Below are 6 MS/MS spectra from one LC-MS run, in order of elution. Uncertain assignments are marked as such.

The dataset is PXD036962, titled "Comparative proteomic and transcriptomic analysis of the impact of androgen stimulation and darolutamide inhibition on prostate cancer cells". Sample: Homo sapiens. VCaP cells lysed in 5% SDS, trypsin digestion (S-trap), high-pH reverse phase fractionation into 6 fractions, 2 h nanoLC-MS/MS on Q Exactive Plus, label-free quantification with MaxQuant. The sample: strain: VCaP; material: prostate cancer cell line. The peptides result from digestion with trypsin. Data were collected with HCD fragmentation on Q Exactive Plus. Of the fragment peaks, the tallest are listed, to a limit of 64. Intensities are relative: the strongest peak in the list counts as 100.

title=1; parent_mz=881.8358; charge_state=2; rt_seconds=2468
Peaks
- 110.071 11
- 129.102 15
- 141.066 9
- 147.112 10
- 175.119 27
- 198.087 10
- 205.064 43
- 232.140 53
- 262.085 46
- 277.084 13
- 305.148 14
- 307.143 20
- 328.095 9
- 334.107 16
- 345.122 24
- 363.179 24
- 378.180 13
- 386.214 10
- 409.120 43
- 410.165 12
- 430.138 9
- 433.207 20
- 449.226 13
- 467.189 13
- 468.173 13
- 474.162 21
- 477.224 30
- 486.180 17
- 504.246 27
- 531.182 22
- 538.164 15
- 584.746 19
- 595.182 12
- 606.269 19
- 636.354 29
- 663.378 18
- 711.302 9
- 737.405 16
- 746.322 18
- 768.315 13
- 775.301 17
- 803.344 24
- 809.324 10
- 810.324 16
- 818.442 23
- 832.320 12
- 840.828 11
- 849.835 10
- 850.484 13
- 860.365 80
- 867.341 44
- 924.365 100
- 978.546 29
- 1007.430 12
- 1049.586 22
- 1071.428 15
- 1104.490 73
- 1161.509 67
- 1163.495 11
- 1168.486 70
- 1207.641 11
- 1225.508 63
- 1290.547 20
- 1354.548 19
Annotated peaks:
y_1+	175.119
y_2+	232.140
y_3+	363.179
y_4+	477.224
y_5+	606.269
y_7+	810.324
y_8+	867.341
y_9+	924.365
y_10+	1071.428
y_11+	1168.486
y_11++	584.746
y_12+	1225.508
y_13+	1354.548
b_4+	409.120
b_5+	538.164
b_6+	595.182
y_7-CH4SO+	746.322
y_8-CH4SO+	803.344
y_9-CH4SO+	860.365
y_10-CH4SO+	1007.430
y_11-CH4SO+	1104.490
y_12-CH4SO+	1161.509
y_13-CH4SO+	1290.547
precursor-CH4SO++	849.835
int. GGM(ox)	262.085
int. GM(ox)E	334.107
Potential peptides:
1. MGGM(diox)EGPFGGGM(ox)ENMGR: 75%
2. M(diox)GGMEGPFGGGM(ox)ENMGR: 15%
Taxon: Homo sapiens

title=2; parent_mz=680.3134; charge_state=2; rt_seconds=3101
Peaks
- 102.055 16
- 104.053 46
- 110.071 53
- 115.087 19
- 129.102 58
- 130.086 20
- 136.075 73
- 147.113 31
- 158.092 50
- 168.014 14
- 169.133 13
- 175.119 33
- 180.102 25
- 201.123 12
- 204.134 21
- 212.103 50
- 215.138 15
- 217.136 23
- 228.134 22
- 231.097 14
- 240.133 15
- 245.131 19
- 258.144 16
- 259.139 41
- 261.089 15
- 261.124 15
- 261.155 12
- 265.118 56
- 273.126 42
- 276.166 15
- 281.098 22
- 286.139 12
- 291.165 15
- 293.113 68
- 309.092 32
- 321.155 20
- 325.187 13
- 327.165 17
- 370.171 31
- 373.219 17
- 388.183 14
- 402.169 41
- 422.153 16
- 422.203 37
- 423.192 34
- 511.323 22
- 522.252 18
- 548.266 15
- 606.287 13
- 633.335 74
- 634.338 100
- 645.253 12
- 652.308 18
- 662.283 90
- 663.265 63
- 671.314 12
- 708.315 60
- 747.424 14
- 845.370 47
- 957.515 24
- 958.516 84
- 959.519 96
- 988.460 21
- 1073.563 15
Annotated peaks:
y_1+	147.113
y_2+	204.134
y_3+	291.165
y_6+	522.252
y_8+	708.315
y_9+	845.370
y_9++	423.192
b_2+	273.126
b_3+	402.169
b_5+	652.308
y_1-H2O+	129.102
y_1-NH3+	130.086
a_2+	245.131
precursor-H2O++	671.314
Imm-E	102.055
Imm-M	104.053
Imm-H	110.071
Potential peptides:
1. (fo)-LMELHGEGSSSGK: 85%
Modified residues: formylation on the N-terminus
Elemental formula: C55H90N16O22S
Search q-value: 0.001
Taxon: Homo sapiens
Stretches of unproven order: L1-M2, G6-E7, G8-S10

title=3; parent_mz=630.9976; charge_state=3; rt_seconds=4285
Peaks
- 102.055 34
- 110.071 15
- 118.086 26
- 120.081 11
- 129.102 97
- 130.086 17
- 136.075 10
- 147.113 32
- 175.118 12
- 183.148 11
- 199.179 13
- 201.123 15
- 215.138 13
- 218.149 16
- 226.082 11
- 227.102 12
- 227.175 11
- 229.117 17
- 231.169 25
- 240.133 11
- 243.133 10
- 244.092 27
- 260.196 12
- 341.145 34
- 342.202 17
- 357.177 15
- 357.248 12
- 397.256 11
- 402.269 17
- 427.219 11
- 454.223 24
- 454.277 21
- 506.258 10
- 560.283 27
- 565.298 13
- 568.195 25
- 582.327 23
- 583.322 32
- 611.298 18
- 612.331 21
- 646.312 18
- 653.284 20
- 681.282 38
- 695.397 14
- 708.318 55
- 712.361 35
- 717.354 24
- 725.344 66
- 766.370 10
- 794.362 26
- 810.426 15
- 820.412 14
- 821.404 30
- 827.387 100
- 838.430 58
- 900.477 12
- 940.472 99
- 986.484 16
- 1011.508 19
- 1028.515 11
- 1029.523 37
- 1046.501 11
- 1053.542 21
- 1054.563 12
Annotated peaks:
y_1+	147.113
y_2+	260.196
y_3+	397.256
y_4+	454.277
y_5+	583.322
y_6+	712.361
y_7+	827.387
y_8+	940.472
b_5+	611.298
b_6+	725.344
b_7+	838.430
y_1-H2O+	129.102
y_1-NH3+	130.086
b_6-NH3+	708.318
b_7-H2O+	820.412
b_7-NH3+	821.404
a_2+	229.117
int. IL-CO	199.179
int. EN-H2O	226.082
int. PE	227.102
int. IL	227.175
int. EN	244.092
int. PEN	341.145
int. LLD	342.202
int. ENI	357.177
Imm-E	102.055
Imm-H	110.071
Potential peptides:
1. (fo)-DLKPENILLDEEGHIK: 90%
Modified residues: formylation on the N-terminus
Elemental formula: C83H135N21O29
Stretches of unproven order: D1-E5

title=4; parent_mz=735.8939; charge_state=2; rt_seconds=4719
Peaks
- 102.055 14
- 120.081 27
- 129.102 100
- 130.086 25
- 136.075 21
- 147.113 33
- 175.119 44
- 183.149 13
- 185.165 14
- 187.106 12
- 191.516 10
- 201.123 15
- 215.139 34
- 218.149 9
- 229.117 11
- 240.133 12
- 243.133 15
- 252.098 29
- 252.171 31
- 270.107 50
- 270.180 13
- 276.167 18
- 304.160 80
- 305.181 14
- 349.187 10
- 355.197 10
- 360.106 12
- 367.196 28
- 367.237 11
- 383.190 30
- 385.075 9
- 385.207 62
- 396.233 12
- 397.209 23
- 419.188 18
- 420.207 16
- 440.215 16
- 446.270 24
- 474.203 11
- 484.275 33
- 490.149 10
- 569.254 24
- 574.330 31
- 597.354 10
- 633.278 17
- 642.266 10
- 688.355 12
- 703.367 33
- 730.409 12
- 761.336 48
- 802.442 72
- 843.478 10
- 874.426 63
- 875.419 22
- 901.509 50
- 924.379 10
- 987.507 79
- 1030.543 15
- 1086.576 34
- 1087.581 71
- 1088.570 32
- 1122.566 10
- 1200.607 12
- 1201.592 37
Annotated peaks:
y_1+	175.119
y_2+	304.160
y_3+	419.188
y_5+	633.278
y_6+	761.336
y_7+	874.426
y_8+	987.507
y_9+	1086.576
y_10+	1201.592
b_2+	270.180
b_3+	385.207
b_4+	484.275
b_5+	597.354
b_2-H2O+	252.171
b_3-H2O+	367.196
Imm-E	102.055
Potential peptides:
1. (fo)-LKDVLLQVDDER: 75%
2. LK(fo)DVLLQVDDER: 10%
Taxon: Homo sapiens

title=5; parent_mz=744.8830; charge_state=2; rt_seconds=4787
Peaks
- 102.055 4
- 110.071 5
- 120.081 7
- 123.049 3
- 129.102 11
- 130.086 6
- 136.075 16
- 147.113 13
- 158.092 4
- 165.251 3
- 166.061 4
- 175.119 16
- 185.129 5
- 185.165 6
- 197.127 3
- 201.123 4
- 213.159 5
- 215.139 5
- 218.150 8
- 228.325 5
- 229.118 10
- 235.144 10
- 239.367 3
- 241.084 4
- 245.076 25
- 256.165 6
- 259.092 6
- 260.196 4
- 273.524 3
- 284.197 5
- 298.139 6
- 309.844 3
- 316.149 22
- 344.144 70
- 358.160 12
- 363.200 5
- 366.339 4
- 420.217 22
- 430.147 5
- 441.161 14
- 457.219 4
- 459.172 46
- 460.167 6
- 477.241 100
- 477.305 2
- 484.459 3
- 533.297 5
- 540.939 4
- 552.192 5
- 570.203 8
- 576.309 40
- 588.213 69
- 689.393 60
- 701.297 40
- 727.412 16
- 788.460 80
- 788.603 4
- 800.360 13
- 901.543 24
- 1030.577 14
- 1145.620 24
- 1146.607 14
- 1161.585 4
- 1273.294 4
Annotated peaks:
y_1+	175.119
y_3+	363.200
y_4+	420.217
y_5+	477.241
y_6+	576.309
y_7+	689.393
y_8+	788.460
y_9+	901.543
y_10+	1030.577
y_11+	1145.620
b_3+	344.144
b_4+	459.172
b_5+	588.213
b_6+	701.297
b_7+	800.360
y_1-NH3+	158.092
b_4-H2O+	441.161
b_5-H2O+	570.203
a_3+	316.149
int. IV-CO	185.165
int. DI-CO	201.123
int. IV	213.159
int. DI	229.118
int. DE	245.076
int. IDE	358.160
Imm-E	102.055
Potential peptides:
1. (fo)-SDIDEIVLVGGSTR: 85%
Modified residues: formylation on the N-terminus
Elemental formula: C62H105N17O25
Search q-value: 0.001
Taxon: Homo sapiens
Stretches of unproven order: S1-I3, S12-T13

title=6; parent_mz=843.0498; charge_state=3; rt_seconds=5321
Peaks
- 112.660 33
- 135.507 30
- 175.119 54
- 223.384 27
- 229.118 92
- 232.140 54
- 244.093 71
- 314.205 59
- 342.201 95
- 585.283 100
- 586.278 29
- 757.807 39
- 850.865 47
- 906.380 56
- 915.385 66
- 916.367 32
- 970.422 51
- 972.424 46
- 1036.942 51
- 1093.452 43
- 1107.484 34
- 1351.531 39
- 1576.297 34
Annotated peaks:
y_1+	175.119
y_2+	232.140
y_8+	970.422
y_9+	1107.484
y_12++	757.807
y_14++	850.865
y_15++	915.385
b_2+	229.118
b_3+	342.201
b_5+	585.283
y_15-H2O++	906.380
a_3+	314.205
int. NE	244.093
Potential peptides:
1. (fo)-SLLNEIESVYDEHQEQHSEGR: 85%
Modified residues: formylation on the N-terminus
Elemental formula: C105H159N31O42
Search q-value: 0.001
Taxon: Homo sapiens
Stretches of unproven order: S1-L2, N4-E5, S8-V9, Y10-E12, Q14-E19